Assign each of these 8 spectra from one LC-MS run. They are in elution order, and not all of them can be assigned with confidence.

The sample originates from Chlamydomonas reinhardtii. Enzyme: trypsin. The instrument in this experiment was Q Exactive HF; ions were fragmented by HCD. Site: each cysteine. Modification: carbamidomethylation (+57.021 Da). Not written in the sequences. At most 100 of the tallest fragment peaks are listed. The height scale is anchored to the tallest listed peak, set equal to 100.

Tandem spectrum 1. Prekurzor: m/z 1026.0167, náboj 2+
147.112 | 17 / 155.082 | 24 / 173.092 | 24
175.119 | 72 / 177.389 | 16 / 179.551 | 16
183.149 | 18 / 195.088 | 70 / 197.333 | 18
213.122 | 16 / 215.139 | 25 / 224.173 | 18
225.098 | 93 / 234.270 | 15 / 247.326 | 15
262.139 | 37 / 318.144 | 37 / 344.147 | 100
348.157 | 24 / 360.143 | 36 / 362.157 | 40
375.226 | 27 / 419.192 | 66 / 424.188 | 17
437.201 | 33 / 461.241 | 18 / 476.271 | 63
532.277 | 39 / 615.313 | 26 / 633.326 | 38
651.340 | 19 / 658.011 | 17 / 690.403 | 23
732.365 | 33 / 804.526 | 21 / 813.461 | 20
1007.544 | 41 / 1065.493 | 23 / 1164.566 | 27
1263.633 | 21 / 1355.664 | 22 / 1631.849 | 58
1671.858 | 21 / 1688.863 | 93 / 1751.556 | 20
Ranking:
1) SHHGPIASVVFGESPSGQTR isolated at M+1 | 90%
Calculated monoisotopic mass: 2049.0028 Da; Explained intensity: 38%
Ion assignments:
| m/z | ion |
|---|---|
| 175.119 | y1 |
| 461.241 | y4 |
| 732.365 | y7 |
| 1065.493 | y10 |
| 1164.566 | y11 |
| 1263.633 | y12 |
| 1631.849 | y16 |
| 1688.863 | y17 |
| 225.098 | b2 |
| 362.157 | b3 |
| 344.147 | b3-18 |

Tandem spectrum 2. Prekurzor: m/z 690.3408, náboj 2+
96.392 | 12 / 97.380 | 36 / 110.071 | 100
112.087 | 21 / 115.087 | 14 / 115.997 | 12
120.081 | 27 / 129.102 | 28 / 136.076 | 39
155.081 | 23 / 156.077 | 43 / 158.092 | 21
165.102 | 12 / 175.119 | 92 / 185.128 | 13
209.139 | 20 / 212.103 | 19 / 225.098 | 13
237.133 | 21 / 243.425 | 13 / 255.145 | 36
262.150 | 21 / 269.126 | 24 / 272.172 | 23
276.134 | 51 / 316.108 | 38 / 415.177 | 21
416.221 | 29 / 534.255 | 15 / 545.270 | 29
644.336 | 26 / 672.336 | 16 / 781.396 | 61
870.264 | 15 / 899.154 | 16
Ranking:
1) SGGPNSVHVEGSPR | 90%
Calculated monoisotopic mass: 1378.6589 Da; Precursor error: +5.9 ppm; Explained intensity: 54%; Source protein: GMP synthase [glutamine-hydrolyzing] (CHLRE_02g092900v5, Q84UB2); Residues: 59-72
Ion assignments:
| m/z | ion |
|---|---|
| 175.119 | y1 |
| 272.172 | y2 |
| 416.221 | y4 |
| 545.270 | y5 |
| 644.336 | y6 |
| 781.396 | y7 |
| 158.092 | y1-17 |
| 255.145 | y2-17 |
| 155.081 | internal-GP |
| 209.139 | internal-VH-28 |
| 212.103 | internal-PN |
| 237.133 | internal-VH |
| 269.126 | internal-GPN |
| 110.071 | H immonium |
| 112.087 | R-17 immonium |

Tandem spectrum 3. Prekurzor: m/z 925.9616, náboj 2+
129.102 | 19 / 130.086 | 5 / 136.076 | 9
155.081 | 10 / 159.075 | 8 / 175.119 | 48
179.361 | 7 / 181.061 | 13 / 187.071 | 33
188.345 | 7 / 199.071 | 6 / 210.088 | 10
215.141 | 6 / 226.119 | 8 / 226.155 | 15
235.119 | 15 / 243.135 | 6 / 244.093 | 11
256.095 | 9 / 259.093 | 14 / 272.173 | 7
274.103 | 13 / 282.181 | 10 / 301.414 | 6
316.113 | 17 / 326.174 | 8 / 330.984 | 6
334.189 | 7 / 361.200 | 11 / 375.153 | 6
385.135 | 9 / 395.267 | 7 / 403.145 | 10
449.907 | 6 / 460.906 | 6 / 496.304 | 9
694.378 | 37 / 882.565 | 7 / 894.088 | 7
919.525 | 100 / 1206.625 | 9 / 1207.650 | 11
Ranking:
1) ESGEEITADPKPHVWR | 90%
Calculated monoisotopic mass: 1849.8959 Da; Precursor error: +6.9 ppm; Explained intensity: 67%; Source protein: Flagellar radial spoke protein 1 (RSP1, Q27YU0); Residues: 511-526
Ion assignments:
| m/z | ion |
|---|---|
| 175.119 | y1 |
| 361.200 | y2 |
| 694.378 | y5 |
| 919.525 | y7 |
| 1206.625 | y10 |
| 274.103 | b3 |
| 403.145 | b4 |
| 199.071 | b2-18 |
| 256.095 | b3-18 |
| 385.135 | b4-18 |
| 375.153 | a4 |
| 159.075 | internal-GE-28 |
| 187.071 | internal-GE |
| 215.141 | internal-IT |
| 226.155 | internal-PK |
| 235.119 | internal-PH |
| 243.135 | internal-EI |
| 259.093 | internal-EE |
| 316.113 | internal-GEE |
| 334.189 | internal-PHV |

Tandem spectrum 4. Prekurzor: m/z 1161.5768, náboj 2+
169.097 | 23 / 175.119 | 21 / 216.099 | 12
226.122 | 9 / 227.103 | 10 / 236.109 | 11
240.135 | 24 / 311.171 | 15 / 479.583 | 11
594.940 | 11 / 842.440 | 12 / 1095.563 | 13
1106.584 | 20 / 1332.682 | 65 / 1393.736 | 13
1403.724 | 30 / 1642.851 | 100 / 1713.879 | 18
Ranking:
1) GASFSSAAPAAAPEASAVSAASSSLR isolated at M+1 | 90%
Calculated monoisotopic mass: 2320.1295 Da; Explained intensity: 81%; Source protein: Uncharacterized protein (CHLRE_06g308650v5, A0A2K3DRI4); Residues: 336-361
Ion assignments:
| m/z | ion |
|---|---|
| 175.119 | y1 |
| 1106.584 | y12 |
| 1332.682 | y14 |
| 1403.724 | y15 |
| 1642.851 | y18 |
| 1713.879 | y19 |
| 216.099 | b3 |
| 169.097 | internal-AP |
| 227.103 | internal-PE |
| 240.135 | internal-AAP |
| 311.171 | internal-AAPA |

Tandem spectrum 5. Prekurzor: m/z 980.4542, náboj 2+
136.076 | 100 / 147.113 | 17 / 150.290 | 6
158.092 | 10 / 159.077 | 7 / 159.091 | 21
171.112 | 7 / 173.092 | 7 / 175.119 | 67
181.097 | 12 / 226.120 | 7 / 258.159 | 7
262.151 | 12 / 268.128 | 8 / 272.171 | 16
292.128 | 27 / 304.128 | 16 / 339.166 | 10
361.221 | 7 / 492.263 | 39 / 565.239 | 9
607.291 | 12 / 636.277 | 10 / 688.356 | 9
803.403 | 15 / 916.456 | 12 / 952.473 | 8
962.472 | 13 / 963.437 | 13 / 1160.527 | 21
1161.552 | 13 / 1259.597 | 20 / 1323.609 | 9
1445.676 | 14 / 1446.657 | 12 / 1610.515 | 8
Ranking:
1) ASYQWVNQDM[+15.9949]LDMVSR isolated at M+1 | 85%
Calculated monoisotopic mass: 1957.8662 Da; Explained intensity: 58%
Ion assignments:
| m/z | ion |
|---|---|
| 175.119 | y1 |
| 262.151 | y2 |
| 361.221 | y3 |
| 492.263 | y4 |
| 607.291 | y5 |
| 1323.609 | y11 |
| 159.077 | b2 |
| 636.277 | b5 |
| 158.092 | y1-17 |
| 304.128 | b3-18 |
| 292.128 | internal-YQ |
| 565.239 | internal-SYQW |
| 136.076 | Y immonium |
| 159.091 | W immonium |

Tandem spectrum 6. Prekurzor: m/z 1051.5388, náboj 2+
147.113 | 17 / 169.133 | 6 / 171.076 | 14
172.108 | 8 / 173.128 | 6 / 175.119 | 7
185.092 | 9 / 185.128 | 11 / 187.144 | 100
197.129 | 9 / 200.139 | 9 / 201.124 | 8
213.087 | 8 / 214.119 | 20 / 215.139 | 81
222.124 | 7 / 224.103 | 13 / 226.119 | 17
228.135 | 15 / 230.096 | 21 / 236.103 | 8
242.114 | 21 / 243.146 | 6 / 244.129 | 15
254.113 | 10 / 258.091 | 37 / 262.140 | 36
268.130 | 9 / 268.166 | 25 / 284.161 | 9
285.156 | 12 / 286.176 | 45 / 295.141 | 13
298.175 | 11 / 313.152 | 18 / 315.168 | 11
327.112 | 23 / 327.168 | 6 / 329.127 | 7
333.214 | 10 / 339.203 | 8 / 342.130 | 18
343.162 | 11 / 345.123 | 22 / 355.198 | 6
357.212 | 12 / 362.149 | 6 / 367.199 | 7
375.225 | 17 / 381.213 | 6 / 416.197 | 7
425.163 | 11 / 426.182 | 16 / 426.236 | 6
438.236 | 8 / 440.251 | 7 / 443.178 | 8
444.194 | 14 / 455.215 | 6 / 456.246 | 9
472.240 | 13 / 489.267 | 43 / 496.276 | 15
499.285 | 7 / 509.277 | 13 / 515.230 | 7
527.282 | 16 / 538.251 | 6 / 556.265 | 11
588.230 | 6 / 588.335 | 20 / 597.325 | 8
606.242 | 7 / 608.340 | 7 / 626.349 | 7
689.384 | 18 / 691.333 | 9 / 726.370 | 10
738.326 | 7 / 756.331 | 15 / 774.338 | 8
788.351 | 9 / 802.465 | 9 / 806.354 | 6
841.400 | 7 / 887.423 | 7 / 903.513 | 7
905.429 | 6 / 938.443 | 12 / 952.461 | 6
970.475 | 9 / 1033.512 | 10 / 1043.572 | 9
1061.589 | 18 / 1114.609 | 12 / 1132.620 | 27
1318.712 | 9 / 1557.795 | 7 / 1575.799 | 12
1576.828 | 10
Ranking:
1) TLAATS[-18.0106]PCSVAGTTLTVNLDK | 50%
2) TLAAT[-18.0106]SPCSVAGTTLTVNLDK | 40%
Ion assignments, taking the likeliest candidate:
| m/z | ion |
|---|---|
| 147.113 | y1 |
| 262.140 | y2 |
| 375.225 | y3 |
| 489.267 | y4 |
| 588.335 | y5 |
| 689.384 | y6 |
| 802.465 | y7 |
| 903.513 | y8 |
| 1061.589 | y10 |
| 1132.620 | y11 |
| 1318.712 | y13 |
| 1575.799 | y15 |
| 215.139 | b2 |
| 286.176 | b3 |
| 357.212 | b4 |
| 527.282 | b6 |
| 970.475 | b10 |
| 244.129 | y2-18 |
| 472.240 | y4-17 |
| 1043.572 | y10-18 |
| 1114.609 | y11-18 |
| 1557.795 | y15-18 |
| 197.129 | b2-18 |
| 268.166 | b3-18 |
| 339.203 | b4-18 |
| 440.251 | b5-18 |
| 509.277 | b6-18 |
| 952.461 | b10-18 |
| 187.144 | a2 |
| 499.285 | a6 |
| 171.076 | internal-TS[-18.0106] |
| 173.128 | internal-TV-28 |
| 185.128 | internal-LA |
| 200.139 | internal-NL-28 |
| 201.124 | internal-TV |
| 214.119 | internal-VN |
| 224.103 | internal-ATS[-18.0106]-18 |
| 228.135 | internal-NL |
| 230.096 | internal-PC-28 |
| 242.114 | internal-ATS[-18.0106] |
| 258.091 | internal-PC |
| 268.130 | internal-TS[-18.0106]P |
| 313.152 | internal-AATS[-18.0106] |
| 315.168 | internal-TVN |
| 327.112 | internal-S[-18.0106]PC |
| 343.162 | internal-NLD |
| 345.123 | internal-PCS |
| 444.194 | internal-PCSV |
| 515.230 | internal-PCSVA |

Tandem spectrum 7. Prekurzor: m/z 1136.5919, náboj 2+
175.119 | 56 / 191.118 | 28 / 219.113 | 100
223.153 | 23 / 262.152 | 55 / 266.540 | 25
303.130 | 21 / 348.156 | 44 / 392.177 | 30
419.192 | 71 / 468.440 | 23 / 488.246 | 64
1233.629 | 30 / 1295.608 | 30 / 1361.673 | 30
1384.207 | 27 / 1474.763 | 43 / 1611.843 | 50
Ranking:
1) FAEAIQHLQYQLQNVPESR isolated at M+1 | 99%
Calculated monoisotopic mass: 2270.1444 Da; Explained intensity: 76%; Source protein: Uncharacterized protein (CHLRE_07g342200v5, A8ITN7); Residues: 29-47
Ion assignments:
| m/z | ion |
|---|---|
| 175.119 | y1 |
| 262.152 | y2 |
| 488.246 | y4 |
| 1233.629 | y10 |
| 1361.673 | y11 |
| 1474.763 | y12 |
| 1611.843 | y13 |
| 219.113 | b2 |
| 348.156 | b3 |
| 419.192 | b4 |
| 191.118 | a2 |

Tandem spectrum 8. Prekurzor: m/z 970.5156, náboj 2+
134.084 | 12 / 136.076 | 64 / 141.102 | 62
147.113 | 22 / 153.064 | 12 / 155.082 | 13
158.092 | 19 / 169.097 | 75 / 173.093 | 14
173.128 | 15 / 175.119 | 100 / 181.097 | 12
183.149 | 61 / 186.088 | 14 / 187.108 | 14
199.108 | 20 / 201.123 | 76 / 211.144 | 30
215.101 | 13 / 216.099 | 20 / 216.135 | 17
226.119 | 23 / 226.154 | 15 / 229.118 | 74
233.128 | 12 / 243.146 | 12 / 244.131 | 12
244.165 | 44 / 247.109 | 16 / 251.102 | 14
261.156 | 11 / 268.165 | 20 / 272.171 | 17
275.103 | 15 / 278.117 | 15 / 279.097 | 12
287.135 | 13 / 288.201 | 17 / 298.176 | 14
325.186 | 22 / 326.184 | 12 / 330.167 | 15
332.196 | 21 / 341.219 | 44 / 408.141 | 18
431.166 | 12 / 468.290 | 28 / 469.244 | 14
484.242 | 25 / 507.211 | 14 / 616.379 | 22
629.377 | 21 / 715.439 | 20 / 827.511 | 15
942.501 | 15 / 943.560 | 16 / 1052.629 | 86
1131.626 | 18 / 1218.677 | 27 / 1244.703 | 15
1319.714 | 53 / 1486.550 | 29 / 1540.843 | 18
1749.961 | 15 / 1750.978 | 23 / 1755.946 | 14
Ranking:
1) VEYDITSSTEVVGTAVLR isolated at M+1 | 99%
Calculated monoisotopic mass: 1937.9946 Da; Explained intensity: 33%; Source protein: Flagellar associated protein (CHLRE_12g497450v5, A0A2K3D3H6); Residues: 518-535
Ion assignments:
| m/z | ion |
|---|---|
| 175.119 | y1 |
| 288.201 | y2 |
| 616.379 | y6 |
| 715.439 | y7 |
| 943.560 | y9 |
| 1131.626 | y11 |
| 1218.677 | y12 |
| 1319.714 | y13 |
| 229.118 | b2 |
| 507.211 | b4 |
| 158.092 | y1-17 |
| 201.123 | a2 |
| 330.167 | internal-DIT |
| 408.141 | internal-EYD |
| 136.076 | Y immonium |